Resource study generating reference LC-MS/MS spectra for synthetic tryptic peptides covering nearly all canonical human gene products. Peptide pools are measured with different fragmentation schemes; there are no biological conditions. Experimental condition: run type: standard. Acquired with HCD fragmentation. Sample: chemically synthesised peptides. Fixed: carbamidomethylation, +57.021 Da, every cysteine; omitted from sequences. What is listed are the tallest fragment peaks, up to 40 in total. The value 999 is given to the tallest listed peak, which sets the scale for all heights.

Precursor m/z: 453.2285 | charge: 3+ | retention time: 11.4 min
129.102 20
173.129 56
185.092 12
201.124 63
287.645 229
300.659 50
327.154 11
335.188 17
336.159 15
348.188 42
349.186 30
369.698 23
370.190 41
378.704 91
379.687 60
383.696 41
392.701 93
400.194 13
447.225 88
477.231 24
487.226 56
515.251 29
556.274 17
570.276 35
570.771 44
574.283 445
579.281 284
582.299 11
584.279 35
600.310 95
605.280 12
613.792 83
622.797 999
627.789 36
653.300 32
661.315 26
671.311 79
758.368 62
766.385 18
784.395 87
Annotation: y3 (348.19); y4 (477.23); y5 (574.28); y5^2+ (287.65); y6 (661.32); y7 (758.37); y7^2+ (379.69); y9^2+ (515.25); y10^2+ (579.28); y11^2+ (622.80); b2 (201.12); b5 (600.31); b5^2+ (300.66); b6^2+ (349.19); b7 (784.40); b7^2+ (392.70); y1-H2O (129.10); y5-H2O (556.27); y10-H2O^2+ (570.28); y10-NH3^2+ (570.77); y11-H2O^2+ (613.79); b5-H2O (582.30); b7-H2O (766.39); b7-H2O^2+ (383.70); a2 (173.13); p-H2O^3+ (447.23); PS internal (185.09); QRD internal (400.19); SQRD internal (487.23)
Leading candidate: ISQRDPSPESNK
Confidence: 0.99
Theoretical neutral mass: 1356.6634 Da
Precursor neutral mass: 1356.664 Da
Residues whose order the peaks leave open: R4-D5, S10-K12